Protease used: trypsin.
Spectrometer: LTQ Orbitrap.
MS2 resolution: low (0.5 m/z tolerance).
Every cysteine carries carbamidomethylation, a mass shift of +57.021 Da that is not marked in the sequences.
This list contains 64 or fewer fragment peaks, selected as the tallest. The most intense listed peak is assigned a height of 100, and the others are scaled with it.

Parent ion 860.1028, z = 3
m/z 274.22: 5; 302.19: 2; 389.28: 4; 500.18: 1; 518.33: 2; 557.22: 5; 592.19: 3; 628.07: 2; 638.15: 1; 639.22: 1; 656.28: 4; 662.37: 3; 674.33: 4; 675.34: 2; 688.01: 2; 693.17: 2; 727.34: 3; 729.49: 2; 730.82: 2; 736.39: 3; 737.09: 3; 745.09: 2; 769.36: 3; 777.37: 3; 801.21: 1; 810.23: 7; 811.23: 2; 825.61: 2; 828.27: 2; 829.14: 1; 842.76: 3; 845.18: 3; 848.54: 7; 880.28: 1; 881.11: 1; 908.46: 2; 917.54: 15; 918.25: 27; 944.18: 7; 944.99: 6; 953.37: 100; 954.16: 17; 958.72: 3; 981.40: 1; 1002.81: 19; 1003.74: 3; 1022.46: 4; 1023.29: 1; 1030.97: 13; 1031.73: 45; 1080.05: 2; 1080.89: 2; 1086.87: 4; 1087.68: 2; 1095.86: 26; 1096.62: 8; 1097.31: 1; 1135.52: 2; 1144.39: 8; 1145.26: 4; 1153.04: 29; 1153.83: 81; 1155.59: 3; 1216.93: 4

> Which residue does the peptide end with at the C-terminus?
Lysine, written K.

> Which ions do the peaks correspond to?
{"953.37": "y17^2+", "1153.04": "y21^2+ or b21^2+", "1095.86": "y20^2+", "1002.81": "y18^2+", "917.54": "y16^2+", "1030.97": "y19^2+", "810.23": "y14^2+", "557.22": "b5-H2O", "274.22": "b2", "656.28": "b6-H2O", "1216.93": "b22^2+", "389.28": "b3", "674.33": "b6", "736.39": "y13^2+", "675.34": "b6 13C"}

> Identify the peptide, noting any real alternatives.
SWDEGVATNFSTTPLKDIFHGKK, probability 99%

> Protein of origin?
Peroxiredoxin-2F, mitochondrial (PRXIIF, Q9SDD6), residues 50 to 72; the same sequence is also encoded elsewhere (other genes: 1).

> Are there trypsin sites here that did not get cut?
2: after K16 and K22.